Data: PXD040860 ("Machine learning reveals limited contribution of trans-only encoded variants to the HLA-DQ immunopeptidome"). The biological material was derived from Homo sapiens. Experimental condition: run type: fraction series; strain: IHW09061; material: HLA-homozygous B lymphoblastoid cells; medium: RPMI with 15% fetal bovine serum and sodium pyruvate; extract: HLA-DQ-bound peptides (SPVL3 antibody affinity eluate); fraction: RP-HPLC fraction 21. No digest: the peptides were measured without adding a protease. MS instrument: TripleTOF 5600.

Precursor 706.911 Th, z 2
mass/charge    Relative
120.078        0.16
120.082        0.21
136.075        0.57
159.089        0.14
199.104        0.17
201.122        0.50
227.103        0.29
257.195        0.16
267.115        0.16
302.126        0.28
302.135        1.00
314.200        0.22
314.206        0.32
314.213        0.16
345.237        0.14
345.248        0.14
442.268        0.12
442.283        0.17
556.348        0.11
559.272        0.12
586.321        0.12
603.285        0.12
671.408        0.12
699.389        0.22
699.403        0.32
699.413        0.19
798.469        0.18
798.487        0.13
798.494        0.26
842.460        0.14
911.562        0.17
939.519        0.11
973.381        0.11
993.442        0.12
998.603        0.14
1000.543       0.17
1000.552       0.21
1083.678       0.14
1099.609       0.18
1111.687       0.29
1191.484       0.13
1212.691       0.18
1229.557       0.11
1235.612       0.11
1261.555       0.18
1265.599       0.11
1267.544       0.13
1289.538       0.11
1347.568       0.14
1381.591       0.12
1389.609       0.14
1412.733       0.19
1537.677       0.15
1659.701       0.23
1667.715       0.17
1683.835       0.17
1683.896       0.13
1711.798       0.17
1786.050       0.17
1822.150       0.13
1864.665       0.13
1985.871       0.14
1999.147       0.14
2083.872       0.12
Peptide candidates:
1. TVIVGTVKAELPEG (0.99)
PTMs: none
Calculated monoisotopic mass: 1411.7922 Da
Bond coverage: 7 of 13
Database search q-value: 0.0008
Source protein: Tumor necrosis factor receptor superfamily member 8 (TNFRSF8, P28908)
Neutral mass: 1411.807 Da
Ions assigned: 201.12 b2, 302.14 y3, 314.21 b3, 442.27 int KAEL, 556.35 b11++, 798.49 b8, 842.46 y8, 998.60 b10, 1000.54 y10, 1083.68 a11, 1099.61 y11, 1111.69 b11, 1212.69 y12